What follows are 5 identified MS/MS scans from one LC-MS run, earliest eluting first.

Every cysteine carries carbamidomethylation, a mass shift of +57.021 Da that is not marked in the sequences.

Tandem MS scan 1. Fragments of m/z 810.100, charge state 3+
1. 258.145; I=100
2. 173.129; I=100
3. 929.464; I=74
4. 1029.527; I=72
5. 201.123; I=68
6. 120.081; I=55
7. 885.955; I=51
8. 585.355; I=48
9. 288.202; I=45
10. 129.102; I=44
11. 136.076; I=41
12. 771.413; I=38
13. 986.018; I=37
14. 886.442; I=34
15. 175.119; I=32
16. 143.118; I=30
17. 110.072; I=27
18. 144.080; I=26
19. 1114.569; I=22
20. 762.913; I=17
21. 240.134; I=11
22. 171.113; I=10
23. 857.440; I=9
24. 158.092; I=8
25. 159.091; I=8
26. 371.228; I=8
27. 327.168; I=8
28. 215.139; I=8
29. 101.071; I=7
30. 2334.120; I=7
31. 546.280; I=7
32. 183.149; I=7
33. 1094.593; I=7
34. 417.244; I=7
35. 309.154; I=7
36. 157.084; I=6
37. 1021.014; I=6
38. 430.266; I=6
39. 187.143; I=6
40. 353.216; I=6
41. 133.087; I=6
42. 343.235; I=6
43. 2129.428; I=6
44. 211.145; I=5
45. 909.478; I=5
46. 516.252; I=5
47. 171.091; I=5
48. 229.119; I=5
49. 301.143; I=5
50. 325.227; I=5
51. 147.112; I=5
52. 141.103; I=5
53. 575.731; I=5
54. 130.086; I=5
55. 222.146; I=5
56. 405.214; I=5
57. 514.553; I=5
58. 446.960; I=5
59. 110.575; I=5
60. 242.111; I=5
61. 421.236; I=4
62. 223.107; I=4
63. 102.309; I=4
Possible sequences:
* SLGLSLSGGDQEDAGRILIEELR (prob. 0.90)
Calculated monoisotopic mass: 2427.2605 Da; Protein's organism: Homo sapiens
Fragment ions:
1. 258.145; I=100 b3
2. 173.129; I=100 a2
3. 929.464; I=74 y17^2+
4. 1029.527; I=72 y19^2+
5. 201.123; I=68 b2
6. 120.081; I=55 ?
7. 885.955; I=51 y16^2+
8. 585.355; I=48 y10^2+
9. 288.202; I=45 y2
10. 129.102; I=44 ?
11. 136.076; I=41 ?
12. 771.413; I=38 y13^2+
13. 986.018; I=37 y18^2+
14. 886.442; I=34 ?
15. 175.119; I=32 y1
16. 143.118; I=30 int. LG-28
17. 110.072; I=27 ?
18. 144.080; I=26 ?
19. 1114.569; I=22 y21^2+
20. 762.913; I=17 y13-17^2+
21. 240.134; I=11 b3-18
22. 171.113; I=10 int. LG
23. 857.440; I=9 y15^2+
24. 158.092; I=8 y1-17
25. 159.091; I=8 ?
26. 371.228; I=8 b4
27. 327.168; I=8 ?
28. 215.139; I=8 ?
29. 101.071; I=7 imm. Q
30. 2334.120; I=7 ?
31. 546.280; I=7 y4
32. 183.149; I=7 ?
33. 1094.593; I=7 ?
34. 417.244; I=7 y3
35. 309.154; I=7 ?
36. 157.084; I=6 ?
37. 1021.014; I=6 y19-17^2+
38. 430.266; I=6 ?
39. 187.143; I=6 ?
40. 353.216; I=6 b4-18
41. 133.087; I=6 ?
42. 343.235; I=6 a4
43. 2129.428; I=6 ?
44. 211.145; I=5 ?
45. 909.478; I=5 ?
46. 516.252; I=5 ?
47. 171.091; I=5 ?
48. 229.119; I=5 ?
49. 301.143; I=5 ?
50. 325.227; I=5 ?
51. 147.112; I=5 ?
52. 141.103; I=5 ?
53. 575.731; I=5 ?
54. 130.086; I=5 ?
55. 222.146; I=5 ?
56. 405.214; I=5 ?
57. 514.553; I=5 ?
58. 446.960; I=5 ?
59. 110.575; I=5 ?
60. 242.111; I=5 ?
61. 421.236; I=4 ?
62. 223.107; I=4 ?
63. 102.309; I=4 ?

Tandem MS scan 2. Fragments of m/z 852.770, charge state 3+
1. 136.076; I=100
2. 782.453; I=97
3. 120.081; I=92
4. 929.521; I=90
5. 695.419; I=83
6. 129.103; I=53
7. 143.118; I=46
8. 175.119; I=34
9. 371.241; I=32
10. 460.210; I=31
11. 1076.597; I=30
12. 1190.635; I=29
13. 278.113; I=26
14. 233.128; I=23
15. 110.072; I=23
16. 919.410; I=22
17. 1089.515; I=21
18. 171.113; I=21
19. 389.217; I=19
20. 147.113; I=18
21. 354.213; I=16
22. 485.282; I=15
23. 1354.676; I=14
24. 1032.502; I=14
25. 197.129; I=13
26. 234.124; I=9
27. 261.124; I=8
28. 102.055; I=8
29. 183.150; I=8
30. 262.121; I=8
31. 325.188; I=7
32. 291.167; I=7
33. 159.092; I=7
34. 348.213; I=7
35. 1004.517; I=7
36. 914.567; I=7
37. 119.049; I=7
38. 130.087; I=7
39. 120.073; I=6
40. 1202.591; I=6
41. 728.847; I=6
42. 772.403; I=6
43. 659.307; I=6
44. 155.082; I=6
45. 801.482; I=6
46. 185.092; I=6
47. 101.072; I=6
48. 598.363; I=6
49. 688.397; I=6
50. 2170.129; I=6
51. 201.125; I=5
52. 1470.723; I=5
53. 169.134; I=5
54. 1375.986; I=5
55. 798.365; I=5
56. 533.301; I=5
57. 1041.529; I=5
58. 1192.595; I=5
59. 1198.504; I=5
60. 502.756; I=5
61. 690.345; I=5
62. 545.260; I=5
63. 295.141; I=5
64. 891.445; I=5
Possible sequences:
* GLPYKATENDIYNFFSPLNPVR selected as M+1 (prob. 0.90)
Calculated monoisotopic mass: 2554.2856 Da; Protein's organism: Homo sapiens
Fragment ions:
1. 136.076; I=100 imm. Y
2. 782.453; I=97 y7
3. 120.081; I=92 imm. F
4. 929.521; I=90 y8
5. 695.419; I=83 y6
6. 129.103; I=53 ?
7. 143.118; I=46 a2
8. 175.119; I=34 y1
9. 371.241; I=32 y3
10. 460.210; I=31 ?
11. 1076.597; I=30 y9
12. 1190.635; I=29 y10
13. 278.113; I=26 int. YN
14. 233.128; I=23 int. PY-28
15. 110.072; I=23 ?
16. 919.410; I=22 ?
17. 1089.515; I=21 b10
18. 171.113; I=21 b2
19. 389.217; I=19 int. PYK
20. 147.113; I=18 ?
21. 354.213; I=16 y3-17
22. 485.282; I=15 y4
23. 1354.676; I=14 ?
24. 1032.502; I=14 ?
25. 197.129; I=13 int. PV
26. 234.124; I=9 int. NF-28
27. 261.124; I=8 int. PY
28. 102.055; I=8 imm. E
29. 183.150; I=8 ?
30. 262.121; I=8 int. NF
31. 325.188; I=7 int. PLN
32. 291.167; I=7 ?
33. 159.092; I=7 ?
34. 348.213; I=7 y6^2+
35. 1004.517; I=7 ?
36. 914.567; I=7 ?
37. 119.049; I=7 ?
38. 130.087; I=7 ?
39. 120.073; I=6 ?
40. 1202.591; I=6 b11
41. 728.847; I=6 ?
42. 772.403; I=6 ?
43. 659.307; I=6 ?
44. 155.082; I=6 ?
45. 801.482; I=6 ?
46. 185.092; I=6 int. SP
47. 101.072; I=6 ?
48. 598.363; I=6 y5
49. 688.397; I=6 ?
50. 2170.129; I=6 ?
51. 201.125; I=5 ?
52. 1470.723; I=5 ?
53. 169.134; I=5 int. PV-28
54. 1375.986; I=5 ?
55. 798.365; I=5 ?
56. 533.301; I=5 ?
57. 1041.529; I=5 ?
58. 1192.595; I=5 ?
59. 1198.504; I=5 ?
60. 502.756; I=5 ?
61. 690.345; I=5 int. PYKATE
62. 545.260; I=5 b10^2+
63. 295.141; I=5 int. FF
64. 891.445; I=5 ?

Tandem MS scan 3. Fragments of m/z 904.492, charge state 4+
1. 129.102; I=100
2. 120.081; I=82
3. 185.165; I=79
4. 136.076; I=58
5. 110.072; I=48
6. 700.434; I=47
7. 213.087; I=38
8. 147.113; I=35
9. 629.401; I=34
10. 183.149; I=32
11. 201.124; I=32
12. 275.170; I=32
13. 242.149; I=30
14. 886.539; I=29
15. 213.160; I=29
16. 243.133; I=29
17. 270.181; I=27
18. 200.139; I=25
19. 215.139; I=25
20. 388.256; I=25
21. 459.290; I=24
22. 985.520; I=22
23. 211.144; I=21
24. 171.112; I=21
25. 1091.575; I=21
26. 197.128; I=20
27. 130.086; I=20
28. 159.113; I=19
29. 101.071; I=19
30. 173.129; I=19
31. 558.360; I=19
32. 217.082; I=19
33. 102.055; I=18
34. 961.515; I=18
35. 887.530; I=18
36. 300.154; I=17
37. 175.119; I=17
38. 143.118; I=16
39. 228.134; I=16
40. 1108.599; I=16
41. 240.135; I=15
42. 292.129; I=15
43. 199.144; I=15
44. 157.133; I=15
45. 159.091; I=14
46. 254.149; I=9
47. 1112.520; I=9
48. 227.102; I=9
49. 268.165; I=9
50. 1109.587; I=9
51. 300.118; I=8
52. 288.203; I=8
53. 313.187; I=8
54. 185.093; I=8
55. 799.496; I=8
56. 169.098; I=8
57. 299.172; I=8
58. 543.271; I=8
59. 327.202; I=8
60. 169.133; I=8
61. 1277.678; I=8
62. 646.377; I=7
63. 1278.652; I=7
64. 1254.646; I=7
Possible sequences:
* VISEYQKLFPDIPIGYSGHETGIAISVAAVALGAK (prob. 0.90)
Calculated monoisotopic mass: 3613.9396 Da; Protein's organism: Homo sapiens
Fragment ions:
1. 129.102; I=100 y1-18
2. 120.081; I=82 imm. F
3. 185.165; I=79 a2
4. 136.076; I=58 imm. Y
5. 110.072; I=48 imm. H
6. 700.434; I=47 y8
7. 213.087; I=38 int. PD
8. 147.113; I=35 y1
9. 629.401; I=34 y7
10. 183.149; I=32 int. IP-28
11. 201.124; I=32 y2-17
12. 275.170; I=32 y3
13. 242.149; I=30 int. GIA
14. 886.539; I=29 y10
15. 213.160; I=29 b2
16. 243.133; I=29 ?
17. 270.181; I=27 ?
18. 200.139; I=25 y2-18
19. 215.139; I=25 ?
20. 388.256; I=25 y4
21. 459.290; I=24 y5
22. 985.520; I=22 ?
23. 211.144; I=21 int. IP
24. 171.112; I=21 int. IG
25. 1091.575; I=21 b9-17
26. 197.128; I=20 ?
27. 130.086; I=20 y1-17
28. 159.113; I=19 ?
29. 101.071; I=19 imm. Q
30. 173.129; I=19 ?
31. 558.360; I=19 y6
32. 217.082; I=19 int. SE
33. 102.055; I=18 imm. E
34. 961.515; I=18 ?
35. 887.530; I=18 ?
36. 300.154; I=17 ?
37. 175.119; I=17 ?
38. 143.118; I=16 int. IG-28
39. 228.134; I=16 ?
40. 1108.599; I=16 b9
41. 240.135; I=15 ?
42. 292.129; I=15 int. YQ
43. 199.144; I=15 ?
44. 157.133; I=15 ?
45. 159.091; I=14 ?
46. 254.149; I=9 ?
47. 1112.520; I=9 ?
48. 227.102; I=9 ?
49. 268.165; I=9 int. PIG
50. 1109.587; I=9 ?
51. 300.118; I=8 ?
52. 288.203; I=8 ?
53. 313.187; I=8 int. AAVA
54. 185.093; I=8 int. PD-28
55. 799.496; I=8 y9
56. 169.098; I=8 ?
57. 299.172; I=8 ?
58. 543.271; I=8 ?
59. 327.202; I=8 ?
60. 169.133; I=8 ?
61. 1277.678; I=8 ?
62. 646.377; I=7 ?
63. 1278.652; I=7 ?
64. 1254.646; I=7 ?

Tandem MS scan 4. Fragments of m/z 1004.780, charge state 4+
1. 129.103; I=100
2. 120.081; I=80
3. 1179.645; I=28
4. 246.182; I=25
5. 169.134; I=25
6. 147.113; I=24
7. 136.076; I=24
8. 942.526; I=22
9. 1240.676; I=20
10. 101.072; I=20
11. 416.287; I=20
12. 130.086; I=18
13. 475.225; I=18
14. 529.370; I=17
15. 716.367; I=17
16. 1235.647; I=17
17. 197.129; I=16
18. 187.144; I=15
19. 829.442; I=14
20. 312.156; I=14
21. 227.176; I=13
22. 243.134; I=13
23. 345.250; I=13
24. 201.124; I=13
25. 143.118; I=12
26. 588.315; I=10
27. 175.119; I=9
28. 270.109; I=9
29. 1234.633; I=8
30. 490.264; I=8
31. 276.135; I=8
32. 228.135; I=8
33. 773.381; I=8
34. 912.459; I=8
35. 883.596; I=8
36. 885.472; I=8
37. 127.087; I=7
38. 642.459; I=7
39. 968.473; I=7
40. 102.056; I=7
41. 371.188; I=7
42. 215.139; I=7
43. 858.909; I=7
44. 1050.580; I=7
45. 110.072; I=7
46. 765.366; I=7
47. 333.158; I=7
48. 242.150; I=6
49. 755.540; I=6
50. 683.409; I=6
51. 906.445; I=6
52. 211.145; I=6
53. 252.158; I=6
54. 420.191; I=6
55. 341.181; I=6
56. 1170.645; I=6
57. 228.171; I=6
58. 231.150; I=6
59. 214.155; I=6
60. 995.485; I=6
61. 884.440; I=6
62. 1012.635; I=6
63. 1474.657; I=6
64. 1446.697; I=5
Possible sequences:
* KVFDKYMTISGFQIEETIDRETSGN(+0.98)LEQLLLAVVK (prob. 0.85)
Calculated monoisotopic mass: 4015.0864 Da; Protein's organism: Homo sapiens
Fragment ions:
1. 129.103; I=100 y1-18
2. 120.081; I=80 imm. F
3. 1179.645; I=28 y21^2+
4. 246.182; I=25 y2
5. 169.134; I=25 ?
6. 147.113; I=24 y1
7. 136.076; I=24 imm. Y
8. 942.526; I=22 ?
9. 1240.676; I=20 ?
10. 101.072; I=20 imm. Q
11. 416.287; I=20 y4
12. 130.086; I=18 y1-17
13. 475.225; I=18 ?
14. 529.370; I=17 y5
15. 716.367; I=17 ?
16. 1235.647; I=17 ?
17. 197.129; I=16 ?
18. 187.144; I=15 ?
19. 829.442; I=14 ?
20. 312.156; I=14 ?
21. 227.176; I=13 ?
22. 243.134; I=13 ?
23. 345.250; I=13 y3
24. 201.124; I=13 ?
25. 143.118; I=12 ?
26. 588.315; I=10 ?
27. 175.119; I=9 ?
28. 270.109; I=9 ?
29. 1234.633; I=8 ?
30. 490.264; I=8 b4
31. 276.135; I=8 ?
32. 228.135; I=8 ?
33. 773.381; I=8 b13^2+
34. 912.459; I=8 b7
35. 883.596; I=8 y8
36. 885.472; I=8 ?
37. 127.087; I=7 ?
38. 642.459; I=7 y6
39. 968.473; I=7 ?
40. 102.056; I=7 imm. E
41. 371.188; I=7 ?
42. 215.139; I=7 ?
43. 858.909; I=7 ?
44. 1050.580; I=7 y19^2+
45. 110.072; I=7 ?
46. 765.366; I=7 ?
47. 333.158; I=7 int. GFQ
48. 242.150; I=6 ?
49. 755.540; I=6 y7
50. 683.409; I=6 ?
51. 906.445; I=6 ?
52. 211.145; I=6 b2-17
53. 252.158; I=6 ?
54. 420.191; I=6 int. SGFQ
55. 341.181; I=6 ?
56. 1170.645; I=6 ?
57. 228.171; I=6 b2
58. 231.150; I=6 ?
59. 214.155; I=6 ?
60. 995.485; I=6 b8-18
61. 884.440; I=6 ?
62. 1012.635; I=6 y9
63. 1474.657; I=6 ?
64. 1446.697; I=5 ?

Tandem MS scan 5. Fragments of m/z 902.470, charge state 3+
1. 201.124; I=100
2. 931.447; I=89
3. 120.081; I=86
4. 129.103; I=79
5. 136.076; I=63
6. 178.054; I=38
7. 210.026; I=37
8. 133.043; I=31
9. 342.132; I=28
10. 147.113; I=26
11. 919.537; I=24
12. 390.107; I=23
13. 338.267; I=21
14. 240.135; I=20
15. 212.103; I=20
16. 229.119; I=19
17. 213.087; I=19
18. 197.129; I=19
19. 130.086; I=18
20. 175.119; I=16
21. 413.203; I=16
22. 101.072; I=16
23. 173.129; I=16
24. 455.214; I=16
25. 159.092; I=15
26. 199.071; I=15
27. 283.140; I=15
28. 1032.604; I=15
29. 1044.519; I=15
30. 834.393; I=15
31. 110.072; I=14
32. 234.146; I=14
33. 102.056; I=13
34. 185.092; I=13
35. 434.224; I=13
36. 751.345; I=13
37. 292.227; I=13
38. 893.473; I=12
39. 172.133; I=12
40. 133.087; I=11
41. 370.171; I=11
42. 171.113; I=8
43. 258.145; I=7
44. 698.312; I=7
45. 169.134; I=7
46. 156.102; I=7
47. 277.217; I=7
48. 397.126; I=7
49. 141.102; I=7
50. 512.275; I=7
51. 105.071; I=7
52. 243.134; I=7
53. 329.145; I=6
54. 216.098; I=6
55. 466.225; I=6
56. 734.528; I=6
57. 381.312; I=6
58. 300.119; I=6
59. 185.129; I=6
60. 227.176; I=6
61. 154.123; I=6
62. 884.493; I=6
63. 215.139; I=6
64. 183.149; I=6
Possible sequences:
* DICNDVLSLLEKFLIPNASQAESK selected as M+1 (prob. 0.90)
Calculated monoisotopic mass: 2703.3789 Da; Protein's organism: Homo sapiens
Fragment ions:
1. 201.124; I=100 a2
2. 931.447; I=89 y9
3. 120.081; I=86 imm. F
4. 129.103; I=79 y1-18
5. 136.076; I=63 ?
6. 178.054; I=38 ?
7. 210.026; I=37 ?
8. 133.043; I=31 imm. C(cam)
9. 342.132; I=28 ?
10. 147.113; I=26 y1
11. 919.537; I=24 ?
12. 390.107; I=23 int. CND
13. 338.267; I=21 ?
14. 240.135; I=20 ?
15. 212.103; I=20 ?
16. 229.119; I=19 b2
17. 213.087; I=19 ?
18. 197.129; I=19 ?
19. 130.086; I=18 y1-17
20. 175.119; I=16 ?
21. 413.203; I=16 ?
22. 101.072; I=16 imm. Q
23. 173.129; I=16 ?
24. 455.214; I=16 ?
25. 159.092; I=15 ?
26. 199.071; I=15 ?
27. 283.140; I=15 int. PNA
28. 1032.604; I=15 ?
29. 1044.519; I=15 y10
30. 834.393; I=15 y8
31. 110.072; I=14 ?
32. 234.146; I=14 y2
33. 102.056; I=13 imm. E
34. 185.092; I=13 ?
35. 434.224; I=13 y4
36. 751.345; I=13 ?
37. 292.227; I=13 ?
38. 893.473; I=12 ?
39. 172.133; I=12 ?
40. 133.087; I=11 ?
41. 370.171; I=11 int. PNAS
42. 171.113; I=8 ?
43. 258.145; I=7 ?
44. 698.312; I=7 ?
45. 169.134; I=7 ?
46. 156.102; I=7 ?
47. 277.217; I=7 ?
48. 397.126; I=7 ?
49. 141.102; I=7 ?
50. 512.275; I=7 ?
51. 105.071; I=7 ?
52. 243.134; I=7 ?
53. 329.145; I=6 int. NDV
54. 216.098; I=6 ?
55. 466.225; I=6 y9^2+
56. 734.528; I=6 ?
57. 381.312; I=6 ?
58. 300.119; I=6 ?
59. 185.129; I=6 ?
60. 227.176; I=6 ?
61. 154.123; I=6 ?
62. 884.493; I=6 ?
63. 215.139; I=6 ?
64. 183.149; I=6 ?

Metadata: The analysed material came from Homo sapiens. The study maps proteome changes in primary human peripheral blood mononuclear cells upon inflammatory stimulation and subsequent dexamethasone treatment. This dataset holds the cytoplasmic protein fraction of untreated control cells from three donors, each analysed as four subsamples with two runs each. Conditions of this sample: material: peripheral blood mononuclear cells; treatment: untreated control; extract: cytoplasmic proteins; method: LC-MS/MS, Q Exactive. For digestion, trypsin was used. Fragmentation | HCD.